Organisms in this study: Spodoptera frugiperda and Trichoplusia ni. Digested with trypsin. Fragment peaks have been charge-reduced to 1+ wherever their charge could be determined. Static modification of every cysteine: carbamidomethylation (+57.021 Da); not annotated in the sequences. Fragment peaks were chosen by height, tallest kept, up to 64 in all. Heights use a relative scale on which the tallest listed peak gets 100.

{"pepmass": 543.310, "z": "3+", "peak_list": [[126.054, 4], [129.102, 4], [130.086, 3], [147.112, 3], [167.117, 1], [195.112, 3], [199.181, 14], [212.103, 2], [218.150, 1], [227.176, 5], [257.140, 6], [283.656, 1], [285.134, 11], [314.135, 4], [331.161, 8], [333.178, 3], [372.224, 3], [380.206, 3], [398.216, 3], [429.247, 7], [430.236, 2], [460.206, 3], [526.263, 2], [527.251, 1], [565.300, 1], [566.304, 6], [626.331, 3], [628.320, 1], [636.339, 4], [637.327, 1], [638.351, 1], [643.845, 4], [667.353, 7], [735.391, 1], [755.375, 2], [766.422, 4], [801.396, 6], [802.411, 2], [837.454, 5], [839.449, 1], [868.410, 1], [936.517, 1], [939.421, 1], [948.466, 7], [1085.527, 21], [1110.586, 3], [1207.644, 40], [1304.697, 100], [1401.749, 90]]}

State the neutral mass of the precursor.
1626.908 Da. Working: subtract the proton mass 1.00728 from the m/z, then multiply by 3.

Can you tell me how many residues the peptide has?
17 residues in total.

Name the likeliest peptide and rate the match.
ILPPPSSVAVTHGPGAK (99%)

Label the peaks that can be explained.
y1-H2O 129.102; y1-NH3 130.086; y1 147.112; int. PP-CO 167.117; int. PP 195.112; a2 199.181; int. GPG 212.103; y2 218.150; b2 227.176; y6^2+ 283.656; y4 372.224; y5 429.247; int. PPPSSV 565.300; y6 566.304; y14-H2O^2+ 643.845; y7 667.353; y8 766.422; y9 837.454; y10 936.517; y12 1110.586; y13 1207.644; y14 1304.697; y15 1401.749

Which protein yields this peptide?
Inositol 1,4,5-trisphosphate receptor (LOC113498357, A0A7E5W0L4, Trichoplusia ni), residues 1736 to 1752.

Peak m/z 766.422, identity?
The ion observed at m/z 766.422 is y8. It represents the last 8 residues (VTHGPGAK), charge 1+.

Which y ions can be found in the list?
y1, y2, y4, y5, y6, y7, y8, y9, y10, y12, y13, y14 and y15.

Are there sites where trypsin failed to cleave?
None were missed.